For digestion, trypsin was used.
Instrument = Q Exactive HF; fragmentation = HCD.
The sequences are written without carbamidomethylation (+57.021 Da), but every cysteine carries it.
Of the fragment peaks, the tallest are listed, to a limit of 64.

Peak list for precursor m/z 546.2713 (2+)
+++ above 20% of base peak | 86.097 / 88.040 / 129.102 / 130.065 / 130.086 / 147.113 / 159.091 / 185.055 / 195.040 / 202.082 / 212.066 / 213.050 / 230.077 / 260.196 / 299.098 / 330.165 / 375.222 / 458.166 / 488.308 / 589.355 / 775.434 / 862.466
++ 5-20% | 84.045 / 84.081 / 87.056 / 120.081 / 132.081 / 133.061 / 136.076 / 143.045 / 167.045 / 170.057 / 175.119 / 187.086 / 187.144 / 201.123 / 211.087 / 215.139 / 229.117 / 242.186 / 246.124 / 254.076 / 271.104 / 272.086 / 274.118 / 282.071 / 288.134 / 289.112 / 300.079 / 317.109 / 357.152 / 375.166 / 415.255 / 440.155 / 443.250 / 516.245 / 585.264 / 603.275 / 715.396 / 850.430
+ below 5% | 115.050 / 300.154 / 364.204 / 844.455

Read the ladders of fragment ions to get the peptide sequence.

The neutral mass of the precursor (m/z 546.2713, 2+) is 1090.528 Da.

Stepping through the y ions from the C-terminus, beginning from water plus a proton (19.018):
y1 147.113: +128.095 = K
y2 260.196: +113.083 = L/I
y3 375.222: +115.026 = D
y4 488.308: +113.086 = L/I
y5 589.355: +101.047 = T
y6 775.434: +186.079 = W
y7 862.466: +87.032 = S
Intact peptide (MH+) less the final y ion: 229.07 = perhaps D + N (order unknown)

The b series goes from the N-terminus, and its starting value is a proton (1.007):
b2 230.077: +229.070 = perhaps D + N (order unknown)
b3 317.109: +87.032 = S

Combined: (229.070 Da)SWTLDLK. These steps give only the mass of each gap. Read L as L or I.

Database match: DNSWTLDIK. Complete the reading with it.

DN weighs 229.070, for the gap of 229.070.
Peptide mass: 1090.529 Da (calculated).

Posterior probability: 99%
Peak identities: 147.113: y1; 260.196: y2; 375.222: y3; 488.308: y4; 589.355: y5; 775.434: y6; 862.466: y7; 230.077: b2; 317.109: b3; 129.102: y1-H2O; 130.086: y1-NH3; 242.186: y2-H2O; 844.455: y7-H2O; 212.066: b2-H2O; 213.050: b2-NH3; 299.098: b3-H2O; 300.079: b3-NH3; 88.040: a1; 202.082: a2; 289.112: a3; 187.144: int TL-CO; 201.123: int LD-CO; 215.139: int TL; 229.117: int LD; 246.124: int SW-CO; 274.118: int SW; 288.134: int WT; 330.165: int TLD; 357.152: int SWT-H2O; 375.166: int SWT; 443.250: int TLDI; 516.245: int WTLD; 84.081: immonium K-NH3; 86.097: immonium L/I; 87.056: immonium N; 159.091: immonium W